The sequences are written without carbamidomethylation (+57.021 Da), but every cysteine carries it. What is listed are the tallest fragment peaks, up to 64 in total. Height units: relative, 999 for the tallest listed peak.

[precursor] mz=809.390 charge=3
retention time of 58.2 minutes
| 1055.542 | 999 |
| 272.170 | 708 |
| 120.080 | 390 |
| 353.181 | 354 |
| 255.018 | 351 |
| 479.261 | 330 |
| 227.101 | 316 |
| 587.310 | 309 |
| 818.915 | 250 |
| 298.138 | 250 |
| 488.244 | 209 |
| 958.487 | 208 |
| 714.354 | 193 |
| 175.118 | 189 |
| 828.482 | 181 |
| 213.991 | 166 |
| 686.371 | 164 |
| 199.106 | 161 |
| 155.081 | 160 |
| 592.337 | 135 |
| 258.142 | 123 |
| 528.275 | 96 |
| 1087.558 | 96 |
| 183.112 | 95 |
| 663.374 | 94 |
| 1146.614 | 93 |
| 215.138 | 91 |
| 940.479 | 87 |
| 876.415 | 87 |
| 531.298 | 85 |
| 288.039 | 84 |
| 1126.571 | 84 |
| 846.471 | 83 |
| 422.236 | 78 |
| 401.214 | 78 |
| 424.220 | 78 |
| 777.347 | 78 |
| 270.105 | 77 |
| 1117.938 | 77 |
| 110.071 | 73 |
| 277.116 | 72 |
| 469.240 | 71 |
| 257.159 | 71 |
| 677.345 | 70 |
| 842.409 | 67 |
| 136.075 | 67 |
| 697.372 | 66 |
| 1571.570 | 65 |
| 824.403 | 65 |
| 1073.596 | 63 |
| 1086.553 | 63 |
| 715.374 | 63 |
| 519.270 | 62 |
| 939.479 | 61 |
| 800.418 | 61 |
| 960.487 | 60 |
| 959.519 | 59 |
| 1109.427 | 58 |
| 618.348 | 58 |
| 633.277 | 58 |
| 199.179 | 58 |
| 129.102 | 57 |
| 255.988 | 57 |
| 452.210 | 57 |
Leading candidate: ELQAEATVSGSPEAPGTNVVSEPR via the M+1 peak
Match confidence: 90%
Chemical formula: C101H165N29O40 | Calculated monoisotopic mass: 2424.1769 Da | Taxon: Homo sapiens
Annotated peaks:
- 155.081: int(PG)
- 175.118: y1
- 199.106: int(PE-CO)
- 215.138: a2
- 227.101: int(PE)
- 272.170: y2
- 298.138: int(PEA)
- 353.181: b3-H2O
- 401.214: y3
- 424.220: b4-H2O
- 452.210: int(PEAPG)
- 469.240: int(PGTNV)
- 488.244: y4
- 519.270: y10-H2O 2+
- 528.275: y10 2+
- 587.310: y5
- 686.371: y6
- 800.418: y7
- 824.403: b8-H2O
- 842.409: b8
- 940.479: y9-H2O
- 958.487: y9
- 1055.542: y10
- 1126.571: y11

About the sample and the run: The origin of the sample is Homo sapiens. The protease here was trypsin. The spectra were recorded with HCD fragmentation.